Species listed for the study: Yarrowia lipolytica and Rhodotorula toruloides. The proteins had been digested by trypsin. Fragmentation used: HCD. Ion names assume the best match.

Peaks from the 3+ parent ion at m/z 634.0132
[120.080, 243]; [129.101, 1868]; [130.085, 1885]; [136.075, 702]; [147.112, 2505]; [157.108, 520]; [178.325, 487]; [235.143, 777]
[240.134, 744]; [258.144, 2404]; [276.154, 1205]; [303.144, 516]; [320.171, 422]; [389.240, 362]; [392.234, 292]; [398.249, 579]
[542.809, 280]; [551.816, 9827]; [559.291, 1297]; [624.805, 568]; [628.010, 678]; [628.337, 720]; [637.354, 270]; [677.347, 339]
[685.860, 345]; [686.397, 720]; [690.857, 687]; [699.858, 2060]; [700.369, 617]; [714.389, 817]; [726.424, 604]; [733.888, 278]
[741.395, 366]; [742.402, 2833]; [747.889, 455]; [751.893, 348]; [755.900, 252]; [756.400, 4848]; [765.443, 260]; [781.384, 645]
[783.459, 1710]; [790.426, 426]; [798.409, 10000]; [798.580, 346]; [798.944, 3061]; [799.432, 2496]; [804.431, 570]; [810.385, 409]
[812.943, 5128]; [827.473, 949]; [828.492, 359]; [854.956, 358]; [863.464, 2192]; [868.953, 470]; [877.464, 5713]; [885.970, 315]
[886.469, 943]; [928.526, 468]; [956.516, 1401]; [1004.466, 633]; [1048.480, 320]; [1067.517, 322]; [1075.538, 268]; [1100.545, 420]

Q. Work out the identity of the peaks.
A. y1-18 (129.101), y1-17 (130.085), imm. Y (136.075), y1 (147.112), y2-18 (258.144), y2 (276.154), internal YR (320.171), y3 (389.240), y7^2+ (392.234), b3 (398.249), y9-18^2+ (542.809), y9^2+ (551.816), b9^2+ (559.291), p-18^3+ (628.010), p-17^3+ (628.337), internal PPSLLE (637.354), b12-18^2+ (690.857), b12^2+ (699.858), b13-17^2+ (747.889), y13^2+ (751.893), b13^2+ (756.400), y7-18 (765.443), b7-17 (781.384), y7 (783.459), b7 (798.409), y14-18^2+ (799.432), b14-17^2+ (804.431), b14^2+ (812.943), y15-18^2+ (863.464), b15-17^2+ (868.953), b15^2+ (877.464), b9-17 (1100.545)

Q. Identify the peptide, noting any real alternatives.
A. RQLPTSDYRPPSLLEK (confident, 99%)

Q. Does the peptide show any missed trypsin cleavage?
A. 1, C-terminal to R1.